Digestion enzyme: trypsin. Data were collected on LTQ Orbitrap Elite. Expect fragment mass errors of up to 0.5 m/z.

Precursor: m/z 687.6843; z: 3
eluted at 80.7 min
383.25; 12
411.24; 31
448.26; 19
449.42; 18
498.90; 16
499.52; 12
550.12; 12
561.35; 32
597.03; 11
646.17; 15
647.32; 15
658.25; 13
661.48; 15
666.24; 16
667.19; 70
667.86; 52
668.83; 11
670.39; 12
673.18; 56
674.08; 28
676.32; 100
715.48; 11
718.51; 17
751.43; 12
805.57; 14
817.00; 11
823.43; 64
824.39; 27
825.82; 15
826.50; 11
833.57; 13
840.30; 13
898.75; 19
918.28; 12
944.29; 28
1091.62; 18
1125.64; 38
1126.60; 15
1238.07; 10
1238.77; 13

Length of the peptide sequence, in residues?
It has 17 residues.

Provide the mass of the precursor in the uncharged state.
2060.031 Da, the result of (m/z minus 1.00728) times 3.

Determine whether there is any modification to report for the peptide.
Yes. Present: carbamidomethylation on C15.

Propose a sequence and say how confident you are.
APEIPPIDYEIFDLC(+57.02)LR
Confidence in the match: very strong

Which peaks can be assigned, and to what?
383.25 a4; 411.24 b4; 448.26 y3; 498.90 b9++; 561.35 y4; 676.32 y5; 718.51 b7; 817.00 y13-H2O++; 823.43 y6; 824.39 y6 iso1; 825.82 y13++; 833.57 b8; 944.29 b16++; 1125.64 b10; 1126.60 b10 iso1; 1238.77 b11

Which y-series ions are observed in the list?
y3, y4, y5, y6 and y13.

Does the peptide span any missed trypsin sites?
No.